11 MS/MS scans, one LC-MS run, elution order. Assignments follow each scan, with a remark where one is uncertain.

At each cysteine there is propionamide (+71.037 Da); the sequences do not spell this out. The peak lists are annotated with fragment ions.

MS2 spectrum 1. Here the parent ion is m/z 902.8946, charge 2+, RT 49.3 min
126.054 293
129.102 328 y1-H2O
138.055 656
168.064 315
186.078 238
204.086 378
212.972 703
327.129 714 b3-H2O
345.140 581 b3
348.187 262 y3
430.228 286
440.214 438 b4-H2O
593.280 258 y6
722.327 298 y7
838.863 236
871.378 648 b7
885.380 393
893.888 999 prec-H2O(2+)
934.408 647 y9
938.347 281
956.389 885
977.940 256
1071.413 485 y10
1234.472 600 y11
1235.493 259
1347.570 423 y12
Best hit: ETNLLYDPDESASSNK plus a sodium ion in place of a proton (+21.982 Da), site not determined
Posterior probability: 0.90

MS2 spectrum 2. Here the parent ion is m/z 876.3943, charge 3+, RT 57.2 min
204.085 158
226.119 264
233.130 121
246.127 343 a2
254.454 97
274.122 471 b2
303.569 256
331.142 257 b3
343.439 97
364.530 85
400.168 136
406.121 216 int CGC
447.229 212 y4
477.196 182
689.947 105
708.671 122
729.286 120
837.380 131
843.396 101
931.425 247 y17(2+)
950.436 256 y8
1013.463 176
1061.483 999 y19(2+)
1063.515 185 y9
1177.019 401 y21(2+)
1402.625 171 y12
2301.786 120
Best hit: VCGCPYGMSLASDHLTCVENASR as its M+1 isotope
Posterior probability: 0.90

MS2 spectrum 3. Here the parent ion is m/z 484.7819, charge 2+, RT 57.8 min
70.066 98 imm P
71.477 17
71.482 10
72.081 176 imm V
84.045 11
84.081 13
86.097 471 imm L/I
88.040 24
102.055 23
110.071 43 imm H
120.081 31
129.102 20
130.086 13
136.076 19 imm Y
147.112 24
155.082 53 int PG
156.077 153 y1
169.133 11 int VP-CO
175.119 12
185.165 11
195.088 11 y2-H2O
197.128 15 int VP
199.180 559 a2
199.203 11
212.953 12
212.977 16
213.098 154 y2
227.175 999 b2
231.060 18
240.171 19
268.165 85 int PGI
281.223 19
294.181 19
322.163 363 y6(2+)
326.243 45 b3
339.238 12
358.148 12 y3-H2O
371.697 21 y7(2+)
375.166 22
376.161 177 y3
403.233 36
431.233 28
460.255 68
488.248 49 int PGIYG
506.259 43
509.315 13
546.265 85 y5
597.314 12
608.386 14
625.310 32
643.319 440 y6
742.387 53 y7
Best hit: ILVPGIYGH
Posterior probability: 0.99

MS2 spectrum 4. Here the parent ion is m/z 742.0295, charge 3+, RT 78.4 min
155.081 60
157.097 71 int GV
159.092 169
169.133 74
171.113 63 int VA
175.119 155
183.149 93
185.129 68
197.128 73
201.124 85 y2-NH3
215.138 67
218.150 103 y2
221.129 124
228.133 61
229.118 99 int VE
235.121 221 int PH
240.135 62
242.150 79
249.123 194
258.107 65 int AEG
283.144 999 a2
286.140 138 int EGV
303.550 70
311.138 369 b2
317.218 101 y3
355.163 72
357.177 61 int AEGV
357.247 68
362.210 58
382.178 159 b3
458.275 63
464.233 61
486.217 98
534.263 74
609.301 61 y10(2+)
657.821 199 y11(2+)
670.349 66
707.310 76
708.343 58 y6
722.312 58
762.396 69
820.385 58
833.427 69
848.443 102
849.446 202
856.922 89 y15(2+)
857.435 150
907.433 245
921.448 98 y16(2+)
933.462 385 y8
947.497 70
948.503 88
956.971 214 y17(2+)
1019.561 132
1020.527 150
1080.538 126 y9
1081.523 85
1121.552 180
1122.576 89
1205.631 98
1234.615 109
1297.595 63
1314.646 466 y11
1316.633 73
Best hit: FYAEGVEIPHFPQDFEVAK as its M+1 isotope
Posterior probability: 0.99

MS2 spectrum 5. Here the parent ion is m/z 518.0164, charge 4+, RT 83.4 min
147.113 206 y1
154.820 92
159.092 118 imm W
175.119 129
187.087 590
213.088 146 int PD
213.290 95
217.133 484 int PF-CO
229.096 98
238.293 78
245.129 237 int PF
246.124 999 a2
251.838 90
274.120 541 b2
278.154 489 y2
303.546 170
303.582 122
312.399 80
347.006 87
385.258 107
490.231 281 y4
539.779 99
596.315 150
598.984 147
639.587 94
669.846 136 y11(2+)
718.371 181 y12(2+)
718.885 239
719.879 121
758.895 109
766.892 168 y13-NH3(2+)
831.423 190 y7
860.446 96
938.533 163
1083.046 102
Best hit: SWPFNPHEIKDLLPDMK as its M+2 isotope
Posterior probability: 0.90

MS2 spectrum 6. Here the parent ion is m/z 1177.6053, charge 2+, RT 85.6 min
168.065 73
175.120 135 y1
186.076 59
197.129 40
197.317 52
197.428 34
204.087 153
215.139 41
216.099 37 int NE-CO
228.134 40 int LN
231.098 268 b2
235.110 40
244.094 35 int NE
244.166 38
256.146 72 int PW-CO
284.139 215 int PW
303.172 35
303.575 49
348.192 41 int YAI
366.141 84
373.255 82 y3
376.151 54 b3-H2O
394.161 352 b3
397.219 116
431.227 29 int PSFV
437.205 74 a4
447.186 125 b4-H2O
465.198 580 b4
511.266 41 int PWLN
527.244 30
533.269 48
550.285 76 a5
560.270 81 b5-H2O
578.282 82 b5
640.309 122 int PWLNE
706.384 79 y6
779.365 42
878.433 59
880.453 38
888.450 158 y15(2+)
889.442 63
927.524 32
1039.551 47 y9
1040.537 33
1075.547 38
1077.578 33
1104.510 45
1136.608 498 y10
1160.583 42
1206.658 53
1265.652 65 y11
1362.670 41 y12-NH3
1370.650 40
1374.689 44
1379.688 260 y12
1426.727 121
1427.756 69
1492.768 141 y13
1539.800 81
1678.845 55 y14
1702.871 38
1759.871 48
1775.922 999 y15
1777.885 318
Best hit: TEYAIPWLNEPSFVFADVVR as its M+1 isotope
Posterior probability: 0.99

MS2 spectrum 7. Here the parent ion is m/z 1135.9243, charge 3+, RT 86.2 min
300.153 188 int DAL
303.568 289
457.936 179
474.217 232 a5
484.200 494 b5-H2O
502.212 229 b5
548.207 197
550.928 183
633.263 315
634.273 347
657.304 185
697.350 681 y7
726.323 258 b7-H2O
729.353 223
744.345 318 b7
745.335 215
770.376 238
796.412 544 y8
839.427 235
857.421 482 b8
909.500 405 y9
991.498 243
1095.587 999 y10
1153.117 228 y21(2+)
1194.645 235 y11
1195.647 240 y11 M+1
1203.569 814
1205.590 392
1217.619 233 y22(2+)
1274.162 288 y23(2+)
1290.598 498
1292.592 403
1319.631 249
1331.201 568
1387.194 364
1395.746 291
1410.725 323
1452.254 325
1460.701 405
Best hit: SLDDALELIEDPELTNKVDVVWIVGGSSVYK as its M+2 isotope
Posterior probability: 0.90

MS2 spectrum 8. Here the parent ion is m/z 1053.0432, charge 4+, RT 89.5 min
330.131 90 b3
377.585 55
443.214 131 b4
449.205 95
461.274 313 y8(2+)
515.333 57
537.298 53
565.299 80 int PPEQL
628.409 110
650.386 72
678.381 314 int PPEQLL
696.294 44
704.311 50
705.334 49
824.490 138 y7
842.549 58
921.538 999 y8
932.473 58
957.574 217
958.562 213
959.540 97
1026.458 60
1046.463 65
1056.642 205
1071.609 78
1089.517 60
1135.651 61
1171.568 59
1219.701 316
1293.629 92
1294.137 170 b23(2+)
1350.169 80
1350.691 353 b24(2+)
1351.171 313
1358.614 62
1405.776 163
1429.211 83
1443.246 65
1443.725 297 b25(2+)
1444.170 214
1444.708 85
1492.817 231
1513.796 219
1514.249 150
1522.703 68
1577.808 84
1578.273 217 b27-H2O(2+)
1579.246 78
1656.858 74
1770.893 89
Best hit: DDVLIN[+0.9840]SQTIEHIIQLVEEHGSDIWWTLPPEQLLPK as its M+2 isotope
Posterior probability: 0.40
Could also be: DDVLINSQ[+0.9840]TIEHIIQLVEEHGSDIWWTLPPEQLLPK as its M+2 isotope (confidence 0.10); DDVLINSQTIEHIIQ[+0.9840]LVEEHGSDIWWTLPPEQLLPK as its M+2 isotope (confidence 0.10)

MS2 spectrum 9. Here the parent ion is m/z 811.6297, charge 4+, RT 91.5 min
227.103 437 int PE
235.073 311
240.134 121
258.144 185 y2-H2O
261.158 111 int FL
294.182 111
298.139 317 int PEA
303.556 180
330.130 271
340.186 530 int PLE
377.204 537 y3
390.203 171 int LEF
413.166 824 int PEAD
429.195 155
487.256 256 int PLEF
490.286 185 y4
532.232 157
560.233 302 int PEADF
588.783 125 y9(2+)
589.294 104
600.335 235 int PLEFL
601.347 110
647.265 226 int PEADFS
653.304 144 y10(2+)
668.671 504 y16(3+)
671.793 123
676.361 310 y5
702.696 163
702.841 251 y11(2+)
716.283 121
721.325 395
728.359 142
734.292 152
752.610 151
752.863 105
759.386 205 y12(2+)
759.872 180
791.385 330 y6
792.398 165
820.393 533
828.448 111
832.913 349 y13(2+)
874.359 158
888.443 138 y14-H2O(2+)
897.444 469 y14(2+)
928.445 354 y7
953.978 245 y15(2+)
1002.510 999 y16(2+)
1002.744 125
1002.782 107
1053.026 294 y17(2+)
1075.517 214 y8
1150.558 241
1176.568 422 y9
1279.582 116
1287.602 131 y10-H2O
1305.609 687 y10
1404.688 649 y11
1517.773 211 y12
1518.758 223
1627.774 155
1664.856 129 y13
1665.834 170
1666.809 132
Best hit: SMPEADFSSWTPLEFLVETFHDWITEK as its M+1 isotope
Posterior probability: 0.99

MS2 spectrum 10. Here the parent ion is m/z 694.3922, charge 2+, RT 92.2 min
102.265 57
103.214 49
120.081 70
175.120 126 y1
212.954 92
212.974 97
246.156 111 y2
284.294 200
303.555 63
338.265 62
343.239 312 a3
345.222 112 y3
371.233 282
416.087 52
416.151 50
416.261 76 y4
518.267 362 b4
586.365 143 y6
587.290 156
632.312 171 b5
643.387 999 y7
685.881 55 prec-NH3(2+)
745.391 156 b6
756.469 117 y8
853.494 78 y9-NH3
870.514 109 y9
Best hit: RTLM[+15.9949]NLGGLAVAR
Posterior probability: 0.99

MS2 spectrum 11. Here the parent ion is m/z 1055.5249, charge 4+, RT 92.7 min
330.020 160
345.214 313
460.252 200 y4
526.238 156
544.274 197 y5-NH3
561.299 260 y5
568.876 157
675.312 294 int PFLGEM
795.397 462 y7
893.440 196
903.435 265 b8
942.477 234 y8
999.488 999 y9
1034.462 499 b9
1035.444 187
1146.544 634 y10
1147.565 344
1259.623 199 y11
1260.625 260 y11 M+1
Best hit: MDIPFLGEMPPEPMLIDELYELVVDAIFGFSFTGEVR as its M+2 isotope
Posterior probability: 0.90

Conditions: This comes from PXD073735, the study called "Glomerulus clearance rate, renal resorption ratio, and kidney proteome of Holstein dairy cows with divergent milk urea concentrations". Species of origin: Bos taurus. Experimental condition: strain: German Holstein; material: kidney cortex and medulla; medium: total mixed ration, 15% crude protein. Proteins were subjected to digestion with trypsin. Instrument = Q Exactive HF.